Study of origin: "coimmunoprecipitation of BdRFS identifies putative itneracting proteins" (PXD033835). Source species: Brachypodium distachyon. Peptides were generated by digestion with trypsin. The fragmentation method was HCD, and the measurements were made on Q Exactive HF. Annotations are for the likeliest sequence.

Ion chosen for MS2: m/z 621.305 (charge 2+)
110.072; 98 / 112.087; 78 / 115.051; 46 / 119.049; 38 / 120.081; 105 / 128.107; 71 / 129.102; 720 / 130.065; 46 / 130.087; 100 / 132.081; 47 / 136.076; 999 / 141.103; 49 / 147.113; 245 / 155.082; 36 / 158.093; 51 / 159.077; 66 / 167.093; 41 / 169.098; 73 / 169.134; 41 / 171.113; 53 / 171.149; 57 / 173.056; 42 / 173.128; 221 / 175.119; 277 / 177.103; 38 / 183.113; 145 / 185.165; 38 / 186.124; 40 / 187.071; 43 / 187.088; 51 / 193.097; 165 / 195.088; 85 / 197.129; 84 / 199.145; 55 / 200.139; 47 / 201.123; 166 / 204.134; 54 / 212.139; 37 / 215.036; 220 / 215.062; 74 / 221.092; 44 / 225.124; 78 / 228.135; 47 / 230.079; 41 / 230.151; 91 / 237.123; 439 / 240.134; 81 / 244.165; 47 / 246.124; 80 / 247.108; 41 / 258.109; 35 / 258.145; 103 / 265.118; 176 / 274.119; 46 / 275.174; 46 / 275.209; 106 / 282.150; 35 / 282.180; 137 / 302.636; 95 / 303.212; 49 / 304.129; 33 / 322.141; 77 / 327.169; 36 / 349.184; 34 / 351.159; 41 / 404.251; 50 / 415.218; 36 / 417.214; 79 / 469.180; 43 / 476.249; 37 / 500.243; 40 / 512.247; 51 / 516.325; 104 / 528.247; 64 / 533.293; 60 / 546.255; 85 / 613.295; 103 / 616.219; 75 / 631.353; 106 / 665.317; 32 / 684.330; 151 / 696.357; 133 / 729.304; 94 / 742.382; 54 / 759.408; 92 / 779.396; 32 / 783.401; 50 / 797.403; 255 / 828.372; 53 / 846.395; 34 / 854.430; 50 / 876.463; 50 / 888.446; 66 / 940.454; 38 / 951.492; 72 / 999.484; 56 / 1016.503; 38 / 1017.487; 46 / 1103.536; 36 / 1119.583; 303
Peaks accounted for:
147.113,y1 +K
275.209,y2 +K
404.251,y3 +E
533.293,y4 +E
696.357,y5 +Y
797.403,y6 +T
1017.487,y8 +GY
225.124,b2 +[Gln->pyro-Glu]-QL
546.255,b5 +GYT
129.102,y1-H2O
130.087,y1-NH3
779.396,y6-H2O
999.484,y8-H2O
500.243,y8-H2O²⁺
265.118,b3-NH3
528.247,b5-H2O
197.129,a2
304.129,internal-GYT-H2O
322.141,internal-GYT
136.076,imm(Y)
Best hit: [Gln->pyro-Glu]-QLGYTYEEKK (99%)
Modified residues: cyclisation to pyroglutamate on the N-terminus; Bond coverage: 7 of 9; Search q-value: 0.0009; Protein match: Tyrosinase copper-binding domain-containing protein (LOC100822036, I1I0Y3); Location: 412-421; Taxon: Brachypodium distachyon; Measured neutral mass: 1240.595 Da; Residues the ladder does not order: Q1-L2, G3-Y4